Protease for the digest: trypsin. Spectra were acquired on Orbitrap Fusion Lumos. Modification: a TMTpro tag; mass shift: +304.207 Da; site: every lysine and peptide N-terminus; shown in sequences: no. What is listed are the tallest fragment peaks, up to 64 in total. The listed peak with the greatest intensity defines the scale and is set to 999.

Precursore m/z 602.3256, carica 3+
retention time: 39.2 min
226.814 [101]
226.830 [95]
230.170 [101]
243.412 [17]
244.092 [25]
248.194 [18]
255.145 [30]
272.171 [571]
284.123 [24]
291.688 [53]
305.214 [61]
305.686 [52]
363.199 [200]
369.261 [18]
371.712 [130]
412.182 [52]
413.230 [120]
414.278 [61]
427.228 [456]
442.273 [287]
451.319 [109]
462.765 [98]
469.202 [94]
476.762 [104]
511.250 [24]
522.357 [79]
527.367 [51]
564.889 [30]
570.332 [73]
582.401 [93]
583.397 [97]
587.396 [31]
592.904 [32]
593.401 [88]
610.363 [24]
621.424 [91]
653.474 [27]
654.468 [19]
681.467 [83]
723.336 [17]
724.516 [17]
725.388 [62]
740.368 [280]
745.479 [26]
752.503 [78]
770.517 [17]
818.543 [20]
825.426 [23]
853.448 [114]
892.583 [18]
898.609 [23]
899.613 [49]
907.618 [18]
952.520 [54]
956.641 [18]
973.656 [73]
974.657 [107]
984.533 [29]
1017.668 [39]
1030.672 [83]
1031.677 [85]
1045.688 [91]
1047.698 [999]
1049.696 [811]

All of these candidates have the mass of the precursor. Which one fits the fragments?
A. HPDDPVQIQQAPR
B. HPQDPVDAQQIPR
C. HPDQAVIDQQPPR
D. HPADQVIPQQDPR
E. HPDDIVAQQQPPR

Answer: D
The b and y ions that match come to 2 for A, 2 for B, 7 for C, 11 for D and 2 for E.

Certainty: high, 99%
Ion assignments:
272.171  y2
427.228  b5++
442.273  b1
740.368  y6
363.199  b4++
853.448  b5
476.762  b6++
469.202  internal PQQD
725.388  b4
414.278  a1
305.214  whole tag
952.520  b6
305.686  b3++
412.182  internal PADQ
255.145  y2-NH3
511.250  internal PADQV
284.123  internal PAD
610.363  b3
723.336  y6-NH3